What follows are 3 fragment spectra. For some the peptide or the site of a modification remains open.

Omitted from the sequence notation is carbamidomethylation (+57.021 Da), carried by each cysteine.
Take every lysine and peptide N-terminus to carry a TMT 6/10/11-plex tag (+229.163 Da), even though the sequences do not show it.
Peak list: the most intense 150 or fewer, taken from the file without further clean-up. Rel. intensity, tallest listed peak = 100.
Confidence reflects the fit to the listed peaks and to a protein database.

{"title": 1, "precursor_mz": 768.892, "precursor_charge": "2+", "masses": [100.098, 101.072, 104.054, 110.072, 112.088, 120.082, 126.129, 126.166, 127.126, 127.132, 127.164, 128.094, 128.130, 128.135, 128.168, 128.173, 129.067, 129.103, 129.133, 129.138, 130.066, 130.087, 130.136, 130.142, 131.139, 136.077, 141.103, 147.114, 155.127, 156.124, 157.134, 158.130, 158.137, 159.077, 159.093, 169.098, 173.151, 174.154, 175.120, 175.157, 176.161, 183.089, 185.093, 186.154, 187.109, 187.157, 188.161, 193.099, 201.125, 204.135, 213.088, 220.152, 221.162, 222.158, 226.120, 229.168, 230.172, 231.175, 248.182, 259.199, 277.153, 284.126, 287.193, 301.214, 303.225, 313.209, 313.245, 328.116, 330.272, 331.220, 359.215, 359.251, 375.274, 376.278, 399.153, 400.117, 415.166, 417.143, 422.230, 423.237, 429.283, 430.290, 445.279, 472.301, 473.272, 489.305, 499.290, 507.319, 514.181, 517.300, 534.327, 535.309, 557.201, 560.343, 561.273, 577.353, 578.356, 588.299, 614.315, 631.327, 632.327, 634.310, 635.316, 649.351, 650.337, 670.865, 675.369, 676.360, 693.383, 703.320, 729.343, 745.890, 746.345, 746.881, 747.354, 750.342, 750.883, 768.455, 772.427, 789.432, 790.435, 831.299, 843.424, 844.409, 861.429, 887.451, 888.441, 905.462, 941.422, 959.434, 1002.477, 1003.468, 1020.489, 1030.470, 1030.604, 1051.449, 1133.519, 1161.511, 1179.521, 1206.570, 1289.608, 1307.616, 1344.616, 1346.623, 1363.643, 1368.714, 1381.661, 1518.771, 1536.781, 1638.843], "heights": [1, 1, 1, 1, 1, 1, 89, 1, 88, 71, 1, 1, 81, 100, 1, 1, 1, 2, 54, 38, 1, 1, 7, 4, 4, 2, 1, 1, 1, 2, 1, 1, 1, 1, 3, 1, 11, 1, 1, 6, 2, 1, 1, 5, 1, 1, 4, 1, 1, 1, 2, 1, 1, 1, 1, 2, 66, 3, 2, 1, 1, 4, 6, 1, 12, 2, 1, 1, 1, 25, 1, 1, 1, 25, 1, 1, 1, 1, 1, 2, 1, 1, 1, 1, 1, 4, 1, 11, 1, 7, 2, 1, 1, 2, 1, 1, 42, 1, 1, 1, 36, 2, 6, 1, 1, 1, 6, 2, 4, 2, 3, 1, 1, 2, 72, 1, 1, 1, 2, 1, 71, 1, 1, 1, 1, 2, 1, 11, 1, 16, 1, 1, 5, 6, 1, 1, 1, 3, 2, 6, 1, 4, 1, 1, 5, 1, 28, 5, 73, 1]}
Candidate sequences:
* TWDDPDAMK (99%)
Theoretical neutral mass: 1535.7696 Da | Residues the ladder does not order: none
Fragment ions:
128.135,reporter ion
126.129,reporter ion
127.126,reporter ion
128.130,reporter ion
1536.781,p
747.354,b4
790.435,y5
127.132,reporter ion
230.172,tag ion
129.133,reporter ion
578.356,y3
129.138,reporter ion
632.327,b3
331.220,b1
376.278,y1
959.434,b6
303.225,a1
507.319,y2
905.462,y6
517.300,b2
130.136,reporter ion
1030.470,b7
675.369,y4-H2O
1206.570,y8
1020.489,y7
489.305,a2
130.142,reporter ion
693.383,y4
284.126,internal PDA
131.139,reporter ion
1161.511,b8
231.175,tag ion+i
729.343,b4-H2O
159.093,imm W
213.088,internal DP
560.343,y3-H2O
676.360,y4-NH3
887.451,y6-H2O
772.427,y5-H2O
499.290,b2-H2O
614.315,b3-H2O
1002.477,y7-H2O
399.153,internal DPDA
1133.519,a8
185.093,internal DP-CO
941.422,b6-H2O
328.116,internal DDP
359.251,y1-NH3
104.054,imm M
888.441,y6-NH3
417.143,internal WDD
844.409,b5
415.166,internal PDAM

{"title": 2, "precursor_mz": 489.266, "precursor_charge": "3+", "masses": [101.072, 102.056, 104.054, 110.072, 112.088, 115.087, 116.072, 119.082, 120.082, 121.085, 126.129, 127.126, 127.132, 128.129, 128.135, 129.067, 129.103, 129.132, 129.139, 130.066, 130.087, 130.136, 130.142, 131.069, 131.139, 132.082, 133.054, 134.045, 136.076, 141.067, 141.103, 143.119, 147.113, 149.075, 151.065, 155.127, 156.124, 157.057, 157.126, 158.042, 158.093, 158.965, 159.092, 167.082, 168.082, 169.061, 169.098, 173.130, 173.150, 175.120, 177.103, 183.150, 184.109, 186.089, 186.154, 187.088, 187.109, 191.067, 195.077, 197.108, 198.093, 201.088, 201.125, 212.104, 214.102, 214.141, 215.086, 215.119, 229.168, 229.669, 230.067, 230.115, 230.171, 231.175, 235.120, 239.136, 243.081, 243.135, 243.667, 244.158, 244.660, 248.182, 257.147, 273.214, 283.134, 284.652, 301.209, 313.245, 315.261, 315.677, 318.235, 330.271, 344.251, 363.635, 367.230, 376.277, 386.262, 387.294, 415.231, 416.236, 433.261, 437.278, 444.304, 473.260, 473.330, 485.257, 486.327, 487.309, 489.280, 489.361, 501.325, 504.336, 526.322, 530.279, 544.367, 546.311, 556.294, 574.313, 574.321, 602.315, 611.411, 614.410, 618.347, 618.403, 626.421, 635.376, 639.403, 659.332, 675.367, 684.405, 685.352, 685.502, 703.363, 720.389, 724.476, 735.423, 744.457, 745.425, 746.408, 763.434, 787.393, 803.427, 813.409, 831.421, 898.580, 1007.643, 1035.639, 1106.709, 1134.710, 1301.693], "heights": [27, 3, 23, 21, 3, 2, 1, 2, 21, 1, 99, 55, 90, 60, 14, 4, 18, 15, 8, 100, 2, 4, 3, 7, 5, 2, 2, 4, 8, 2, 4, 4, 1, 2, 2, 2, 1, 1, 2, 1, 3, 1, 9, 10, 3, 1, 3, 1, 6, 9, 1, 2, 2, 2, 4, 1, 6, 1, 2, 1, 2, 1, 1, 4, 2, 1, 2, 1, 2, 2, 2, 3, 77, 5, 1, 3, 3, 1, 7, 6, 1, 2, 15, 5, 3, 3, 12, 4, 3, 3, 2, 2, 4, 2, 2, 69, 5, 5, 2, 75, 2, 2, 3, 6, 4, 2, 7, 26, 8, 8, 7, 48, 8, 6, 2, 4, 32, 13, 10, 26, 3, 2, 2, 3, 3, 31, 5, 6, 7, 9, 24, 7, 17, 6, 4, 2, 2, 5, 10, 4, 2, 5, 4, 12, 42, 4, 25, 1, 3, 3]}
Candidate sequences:
* ADWTQMQK (99%)
Theoretical neutral mass: 1464.7801 Da | Residues the ladder does not order: none
Fragment ions:
126.129,reporter ion
127.132,reporter ion
230.171,tag ion
416.236,b2
376.277,y1
128.129,reporter ion
127.126,reporter ion
504.336,y2
635.376,y3
101.072,imm Q
487.309,y2-NH3
602.315,b3
685.352,b4-H2O
104.054,imm M
703.363,b4
129.132,reporter ion
128.135,reporter ion
831.421,b5
301.209,b1
746.408,y4-NH3
574.321,a3
159.092,imm W
129.139,reporter ion
486.327,y2-H2O
675.367,a4
244.158,y2-NH3^2
803.427,a5
273.214,a1
231.175,tag ion+i
745.425,y4-H2O
131.139,reporter ion
212.104,internal TQ-H2O
763.434,y4
130.136,reporter ion
813.409,b5-H2O
130.142,reporter ion
230.115,internal TQ
618.347,y3-NH3
244.660,y2-NH3^2+i

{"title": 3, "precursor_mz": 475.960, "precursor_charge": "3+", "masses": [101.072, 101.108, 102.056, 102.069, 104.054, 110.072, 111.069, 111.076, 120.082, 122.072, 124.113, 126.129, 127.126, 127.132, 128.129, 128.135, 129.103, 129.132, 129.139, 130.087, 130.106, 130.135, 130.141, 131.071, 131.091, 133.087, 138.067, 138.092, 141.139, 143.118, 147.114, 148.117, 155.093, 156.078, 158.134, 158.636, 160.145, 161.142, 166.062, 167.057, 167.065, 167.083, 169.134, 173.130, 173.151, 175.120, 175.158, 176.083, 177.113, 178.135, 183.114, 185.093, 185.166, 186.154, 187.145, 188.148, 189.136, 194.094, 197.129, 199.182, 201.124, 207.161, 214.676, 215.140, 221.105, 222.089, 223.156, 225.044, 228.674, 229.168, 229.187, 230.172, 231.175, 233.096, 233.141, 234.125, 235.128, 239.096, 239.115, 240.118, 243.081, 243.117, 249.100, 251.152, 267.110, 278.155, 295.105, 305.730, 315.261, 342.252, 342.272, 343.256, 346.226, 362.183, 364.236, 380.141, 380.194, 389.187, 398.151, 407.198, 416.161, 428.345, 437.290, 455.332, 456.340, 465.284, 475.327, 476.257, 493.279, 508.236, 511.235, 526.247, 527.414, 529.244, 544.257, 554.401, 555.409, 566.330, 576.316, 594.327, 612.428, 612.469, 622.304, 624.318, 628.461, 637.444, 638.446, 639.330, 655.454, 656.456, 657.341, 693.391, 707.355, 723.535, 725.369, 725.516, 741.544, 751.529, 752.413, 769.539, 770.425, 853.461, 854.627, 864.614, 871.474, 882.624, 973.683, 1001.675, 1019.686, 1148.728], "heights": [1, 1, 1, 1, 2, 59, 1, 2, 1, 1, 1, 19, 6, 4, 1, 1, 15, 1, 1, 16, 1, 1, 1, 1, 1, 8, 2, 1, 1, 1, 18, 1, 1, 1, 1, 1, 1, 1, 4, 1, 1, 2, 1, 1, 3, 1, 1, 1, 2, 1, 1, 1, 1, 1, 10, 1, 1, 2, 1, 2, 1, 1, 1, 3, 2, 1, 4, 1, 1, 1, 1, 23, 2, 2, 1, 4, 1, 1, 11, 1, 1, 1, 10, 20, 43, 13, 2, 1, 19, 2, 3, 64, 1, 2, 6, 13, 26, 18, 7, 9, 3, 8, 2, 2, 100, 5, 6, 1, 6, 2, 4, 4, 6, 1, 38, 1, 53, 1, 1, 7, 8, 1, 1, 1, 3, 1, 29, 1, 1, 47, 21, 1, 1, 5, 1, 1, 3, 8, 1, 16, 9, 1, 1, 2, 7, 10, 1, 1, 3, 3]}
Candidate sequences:
* LLVSGDQVLPR (55%)
Fragment ions:
456.340,b2
343.256,b1
555.409,b3
230.172,tag ion
315.261,a1
126.129,reporter ion
428.345,a2
871.474,y8
127.126,reporter ion
527.414,a3
127.132,reporter ion
231.175,tag ion+i
128.135,reporter ion
128.129,reporter ion
129.132,reporter ion
101.072,imm Q
175.120,y1
129.139,reporter ion
130.135,reporter ion
853.461,y8-H2O
130.141,reporter ion

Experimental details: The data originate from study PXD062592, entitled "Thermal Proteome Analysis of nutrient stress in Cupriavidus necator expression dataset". The sample originates from Cupriavidus necator H16. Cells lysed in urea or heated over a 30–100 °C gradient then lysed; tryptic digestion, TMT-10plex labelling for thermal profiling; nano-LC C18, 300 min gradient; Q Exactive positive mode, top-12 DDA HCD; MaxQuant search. For digestion, trypsin was used. Mass spectrometer used: Q Exactive. These are deconvoluted peaks, so an ion of higher charge, the precursor included, can appear at its 1+ m/z.